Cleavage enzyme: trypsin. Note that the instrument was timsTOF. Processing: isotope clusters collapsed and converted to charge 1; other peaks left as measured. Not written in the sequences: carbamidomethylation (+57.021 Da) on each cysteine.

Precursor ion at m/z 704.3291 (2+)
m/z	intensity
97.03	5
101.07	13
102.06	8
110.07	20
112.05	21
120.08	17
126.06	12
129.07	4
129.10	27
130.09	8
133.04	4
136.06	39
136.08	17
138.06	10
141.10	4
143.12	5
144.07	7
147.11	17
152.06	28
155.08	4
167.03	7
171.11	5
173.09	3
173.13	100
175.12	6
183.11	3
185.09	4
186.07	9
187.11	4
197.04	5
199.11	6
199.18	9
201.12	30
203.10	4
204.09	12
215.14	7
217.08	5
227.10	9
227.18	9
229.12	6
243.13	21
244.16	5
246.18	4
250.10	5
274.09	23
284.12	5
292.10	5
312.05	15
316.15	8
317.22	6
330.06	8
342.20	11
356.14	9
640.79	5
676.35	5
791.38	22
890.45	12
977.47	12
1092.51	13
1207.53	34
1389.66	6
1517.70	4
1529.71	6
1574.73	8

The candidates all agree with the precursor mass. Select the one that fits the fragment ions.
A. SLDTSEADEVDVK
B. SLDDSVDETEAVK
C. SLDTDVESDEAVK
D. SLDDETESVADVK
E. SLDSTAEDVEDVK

Option B, SLDDSVDETEAVK.

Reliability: 99%
Peak assignments: a2 = 173.13 | y11 = 1207.53 | b2 = 201.12 | y1-H2O = 129.10 | y7 = 791.38 | y1 = 147.11 | y10 = 1092.51 | y8 = 890.45 | y9 = 977.47 | immonium E = 102.06 | y1-NH3 = 130.09 | b3 = 316.15 | y3 = 317.22 | y6 = 676.35 | y2 = 246.18 | b2-H2O = 183.11